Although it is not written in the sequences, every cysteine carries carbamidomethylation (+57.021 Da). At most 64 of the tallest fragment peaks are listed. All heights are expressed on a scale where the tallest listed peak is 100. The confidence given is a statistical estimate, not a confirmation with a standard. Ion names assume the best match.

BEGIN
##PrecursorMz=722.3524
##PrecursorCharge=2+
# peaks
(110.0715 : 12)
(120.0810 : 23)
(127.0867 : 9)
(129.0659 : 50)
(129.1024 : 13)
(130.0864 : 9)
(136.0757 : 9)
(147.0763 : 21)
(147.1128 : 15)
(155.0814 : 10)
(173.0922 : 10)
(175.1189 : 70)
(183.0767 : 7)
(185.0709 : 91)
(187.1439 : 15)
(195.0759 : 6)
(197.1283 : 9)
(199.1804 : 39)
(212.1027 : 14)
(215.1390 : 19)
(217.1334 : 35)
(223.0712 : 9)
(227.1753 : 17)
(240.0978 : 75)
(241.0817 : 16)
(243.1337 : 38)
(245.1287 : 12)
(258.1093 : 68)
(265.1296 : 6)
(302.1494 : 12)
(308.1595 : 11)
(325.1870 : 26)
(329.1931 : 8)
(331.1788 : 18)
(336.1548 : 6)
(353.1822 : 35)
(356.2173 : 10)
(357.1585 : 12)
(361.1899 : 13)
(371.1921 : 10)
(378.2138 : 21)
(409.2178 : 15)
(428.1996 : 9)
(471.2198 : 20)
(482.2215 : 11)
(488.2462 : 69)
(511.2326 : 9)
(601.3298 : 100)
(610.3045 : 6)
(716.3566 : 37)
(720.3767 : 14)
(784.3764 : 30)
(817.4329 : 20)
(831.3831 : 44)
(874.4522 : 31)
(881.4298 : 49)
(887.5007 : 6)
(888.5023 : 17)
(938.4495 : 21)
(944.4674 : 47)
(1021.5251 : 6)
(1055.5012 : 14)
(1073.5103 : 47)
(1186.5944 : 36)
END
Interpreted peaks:
y(5): 601.3298
b(2)-H2O: 240.0978
y(1): 175.1189
y(4): 488.2462
b(2): 258.1093
y(9): 1073.5103
y(8): 944.4674
y(7): 831.3831
internal-IE: 243.1337
y(6): 716.3566
y(10): 1186.5944
b(3)-H2O: 353.1822
b(8)-H2O: 938.4495
y(4)-NH3: 471.2198
internal-IE-CO: 215.1390
b(2)-NH3: 241.0817
y(9)-H2O: 1055.5012
b(4)-H2O: 482.2215
internal-IEL: 356.2173
b(3): 371.1921
Proposed peptide: EQIELDDLPTDR
Match confidence: almost certain, 99%
Theoretical neutral mass: 1442.6889 Da
Bonds covered: 8 of 11

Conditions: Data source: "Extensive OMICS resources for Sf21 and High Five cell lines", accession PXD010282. Species listed for the study: Spodoptera frugiperda and Trichoplusia ni. Recorded for this sample: strain: Sf21; material: cells; extract: tryptic peptides, high pH reversed-phase prefractionated; method: MaxQuant Andromeda peak list, HCD FTMS. Proteolysis was carried out with trypsin. Peaks come from MaxQuant's processed lists, in which most multiply charged fragments are given as 1+.